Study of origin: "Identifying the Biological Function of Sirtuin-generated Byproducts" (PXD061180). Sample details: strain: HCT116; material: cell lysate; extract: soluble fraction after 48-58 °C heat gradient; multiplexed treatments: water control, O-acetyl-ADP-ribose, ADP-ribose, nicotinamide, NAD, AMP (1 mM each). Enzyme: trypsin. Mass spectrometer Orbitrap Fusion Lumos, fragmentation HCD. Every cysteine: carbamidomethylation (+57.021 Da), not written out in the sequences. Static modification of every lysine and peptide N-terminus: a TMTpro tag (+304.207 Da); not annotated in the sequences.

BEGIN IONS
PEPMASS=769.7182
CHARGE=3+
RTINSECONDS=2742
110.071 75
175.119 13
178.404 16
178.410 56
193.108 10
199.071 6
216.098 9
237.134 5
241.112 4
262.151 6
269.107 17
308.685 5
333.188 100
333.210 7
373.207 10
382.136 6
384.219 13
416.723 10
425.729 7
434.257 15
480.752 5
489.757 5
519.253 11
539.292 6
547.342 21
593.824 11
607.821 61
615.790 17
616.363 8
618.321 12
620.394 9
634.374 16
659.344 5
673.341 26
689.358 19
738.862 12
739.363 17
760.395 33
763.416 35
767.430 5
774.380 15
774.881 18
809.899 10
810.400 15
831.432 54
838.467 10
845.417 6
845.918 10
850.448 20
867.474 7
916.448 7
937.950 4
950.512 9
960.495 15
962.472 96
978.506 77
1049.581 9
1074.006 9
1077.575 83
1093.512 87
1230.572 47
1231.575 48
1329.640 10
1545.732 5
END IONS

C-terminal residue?
Arginine (R)

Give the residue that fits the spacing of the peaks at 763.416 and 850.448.
gap=87.032; residue=serine (S); residue mass=87.032

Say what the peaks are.
175.12: y1 +R, 333.19: y3 +GT, 519.25: y5 +AD, 618.32: y6 +V, 689.36: y7 +A, 760.40: y8 +A, 831.43: y9 +A, 962.47: y10 +M, 1093.51: y11 +M, 1230.57: y12 +H, 615.79: y12++, 1329.64: y13 +V, 434.26: b1 +E, 547.34: b2 +L, 634.37: b3 +S, 763.42: b4 +E, 850.45: b5 +S, 978.51: b6 +Q, 1077.58: b7 +V, 607.82: b8++ +H, 673.34: b9++ +M, 738.86: b10++ +M, 774.38: b11++ +A, 809.90: b12++ +A, 845.42: b13++ +A, 216.10: y4-NH3++, 616.36: b3-H2O, 960.50: b6-H2O, 950.51: a6, 1049.58: a7, 237.13: internal VH, 241.11: internal HM-CO, 269.11: internal HM, 110.07: immonium H, 739.36: b10++ iso1, 774.88: b11++ iso1, 810.40: b12++ iso1, 845.92: b13++ iso1, 1231.58: y12 iso1

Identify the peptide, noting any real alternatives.
- ELSESQVHMMAAAVADGTR: confident, 99%